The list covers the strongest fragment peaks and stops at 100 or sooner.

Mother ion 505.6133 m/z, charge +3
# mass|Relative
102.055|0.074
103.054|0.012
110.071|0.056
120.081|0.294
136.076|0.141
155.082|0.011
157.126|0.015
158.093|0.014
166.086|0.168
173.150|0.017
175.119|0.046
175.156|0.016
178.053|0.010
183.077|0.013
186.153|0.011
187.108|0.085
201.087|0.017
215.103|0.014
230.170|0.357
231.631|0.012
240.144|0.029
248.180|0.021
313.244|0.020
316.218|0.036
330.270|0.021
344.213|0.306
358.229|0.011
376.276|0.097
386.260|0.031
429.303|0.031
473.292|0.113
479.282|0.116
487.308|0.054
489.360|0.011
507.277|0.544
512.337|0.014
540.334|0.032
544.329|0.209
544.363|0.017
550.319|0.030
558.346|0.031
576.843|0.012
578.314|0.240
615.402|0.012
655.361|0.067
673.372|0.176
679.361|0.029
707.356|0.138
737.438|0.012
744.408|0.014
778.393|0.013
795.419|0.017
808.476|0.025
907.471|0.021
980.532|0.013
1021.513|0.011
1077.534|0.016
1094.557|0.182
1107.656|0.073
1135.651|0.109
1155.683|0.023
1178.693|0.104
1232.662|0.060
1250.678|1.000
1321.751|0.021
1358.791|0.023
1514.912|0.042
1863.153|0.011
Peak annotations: 166.09 (y1); 737.44 (y4); 808.48 (y5); 344.21 (b1); 507.28 (b2); 578.31 (b3); 707.36 (b4); 778.39 (b5); 1135.65 (b6); 1250.68 (b7); 1232.66 (b7-18); 316.22 (a1); 479.28 (a2); 550.32 (a3); 679.36 (a4); 1107.66 (a6); 183.08 (int(AE-18)); 187.11 (int(DV-28)); 201.09 (int(AE)); 215.10 (int(DV)); 429.30 (int(AK(tmt))); 473.29 (int(K(tmt)D)); 540.33 (int(EAK(tmt)-18)); 544.33 (int(AK(tmt)D)); 558.35 (int(EAK(tmt))); 673.37 (int(EAK(tmt)D)); 102.06 (imm. E); 120.08 (imm. F); 136.08 (imm. Y); 230.17 (whole tag)
Candidate: (tmt)-NYAEAK(tmt)DVF
Posterior probability: 99%
Next best: none close
Chemical formula: C64[13C]8H109N13[15N]2O20
Cleavages seen: 8 of 8
Protein match: Albumin (ALB, P02768)

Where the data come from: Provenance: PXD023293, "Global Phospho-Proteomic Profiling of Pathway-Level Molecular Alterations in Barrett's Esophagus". Sampled organism(s): Homo sapiens. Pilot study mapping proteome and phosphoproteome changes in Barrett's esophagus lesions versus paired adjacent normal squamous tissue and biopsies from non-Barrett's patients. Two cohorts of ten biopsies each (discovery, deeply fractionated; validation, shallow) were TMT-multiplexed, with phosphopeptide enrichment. Biopsies lysed in 8 M urea, homogenized, reduced/alkylated, trypsin digested, TMT-11plex labelled and pooled; offline reverse-phase fractionation (discovery cohort); TiO2 phosphopeptide enrichment; Easy nLC 1200 nanoflow LC on Q Exactive HF-X, HCD; MaxQuant search. Sample conditions: material: esophageal biopsy; multiplexed: Barrett's esophagus, paired adjacent normal and non-Barrett's control biopsies. Proteins were subjected to digestion with trypsin. Acquired on Q Exactive HF-X. Fragment peaks have been charge-reduced to 1+ wherever their charge could be determined.